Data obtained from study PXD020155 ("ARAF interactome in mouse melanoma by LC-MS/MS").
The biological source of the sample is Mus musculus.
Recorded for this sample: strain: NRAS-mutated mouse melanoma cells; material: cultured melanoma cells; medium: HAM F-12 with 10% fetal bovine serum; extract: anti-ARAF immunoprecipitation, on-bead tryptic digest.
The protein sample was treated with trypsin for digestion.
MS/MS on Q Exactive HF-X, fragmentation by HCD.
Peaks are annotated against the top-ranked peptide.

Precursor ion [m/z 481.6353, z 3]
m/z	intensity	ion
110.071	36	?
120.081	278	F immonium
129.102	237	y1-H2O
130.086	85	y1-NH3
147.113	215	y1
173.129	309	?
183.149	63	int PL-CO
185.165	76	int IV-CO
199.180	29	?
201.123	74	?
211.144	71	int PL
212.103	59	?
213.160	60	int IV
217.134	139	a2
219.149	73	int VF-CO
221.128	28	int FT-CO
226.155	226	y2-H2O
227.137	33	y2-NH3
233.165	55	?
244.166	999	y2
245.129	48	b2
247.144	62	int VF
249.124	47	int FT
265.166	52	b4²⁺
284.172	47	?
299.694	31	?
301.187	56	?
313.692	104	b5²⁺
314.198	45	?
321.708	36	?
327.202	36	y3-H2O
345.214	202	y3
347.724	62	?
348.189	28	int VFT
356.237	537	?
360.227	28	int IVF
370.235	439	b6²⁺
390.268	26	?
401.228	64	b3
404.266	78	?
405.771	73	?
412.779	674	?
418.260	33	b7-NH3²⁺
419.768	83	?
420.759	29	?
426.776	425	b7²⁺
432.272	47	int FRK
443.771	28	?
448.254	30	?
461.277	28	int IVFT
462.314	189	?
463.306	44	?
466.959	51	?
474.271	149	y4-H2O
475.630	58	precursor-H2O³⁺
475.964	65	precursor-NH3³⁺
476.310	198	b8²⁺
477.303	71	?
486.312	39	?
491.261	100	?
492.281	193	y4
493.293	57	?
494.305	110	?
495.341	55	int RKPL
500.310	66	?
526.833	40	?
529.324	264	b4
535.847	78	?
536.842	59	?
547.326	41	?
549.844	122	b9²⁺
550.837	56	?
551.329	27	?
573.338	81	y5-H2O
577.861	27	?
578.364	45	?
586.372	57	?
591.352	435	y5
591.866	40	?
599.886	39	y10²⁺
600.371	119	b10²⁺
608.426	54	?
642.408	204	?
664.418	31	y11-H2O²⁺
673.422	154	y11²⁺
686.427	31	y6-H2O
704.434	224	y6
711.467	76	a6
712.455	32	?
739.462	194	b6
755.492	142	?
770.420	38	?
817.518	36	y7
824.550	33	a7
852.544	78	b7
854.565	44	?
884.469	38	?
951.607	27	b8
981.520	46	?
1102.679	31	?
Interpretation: PFRKPLIVFTPK
ID confidence: very high
Chemical formula: C72H115N17O14
Calculated monoisotopic mass: 1441.8809 Da
Measured neutral mass: 1441.884 Da
Order not shown by the fragments: none